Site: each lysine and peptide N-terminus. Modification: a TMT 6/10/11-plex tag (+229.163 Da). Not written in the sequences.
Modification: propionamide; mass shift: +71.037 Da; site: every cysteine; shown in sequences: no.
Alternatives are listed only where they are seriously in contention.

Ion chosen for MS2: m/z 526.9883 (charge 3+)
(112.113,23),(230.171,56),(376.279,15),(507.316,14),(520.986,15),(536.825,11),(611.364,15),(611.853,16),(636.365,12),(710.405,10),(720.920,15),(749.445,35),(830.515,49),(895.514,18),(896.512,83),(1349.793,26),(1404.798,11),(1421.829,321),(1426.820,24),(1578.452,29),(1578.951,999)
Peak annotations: y1 = 376.279 | y2 = 507.316 | y3 = 636.365 | y4 = 749.445 | y6++ = 611.364 | b3 = 830.515 | b5++ = 536.825 | p-H2O+++ = 520.986 | p = 1578.951 | intact tag = 230.171
Possible identities:
- QKDLEMK (0.90)
Mods: only the fixed ones; Elemental formula: C61[13C]12H126N13[15N]3O19S; Precursor mass error: +0.7 ppm; Intensity explained: 68%; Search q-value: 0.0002; Protein: Growth arrest-specific protein 7 (Gas7, Q60780); Taxon: Mus musculus; Measured neutral mass: 1577.943 Da; Residues whose order the peaks leave open: K2-D3

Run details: The sample derives from Mus musculus. Sample conditions: material: brain myelin; mixed conditions: wild type and FA2H knockout at 6, 13 and 17 months. The protease used was trypsin. Data acquired on LTQ Orbitrap Velos. Where isotope peaks gave a fragment's charge, it was converted to its singly charged m/z.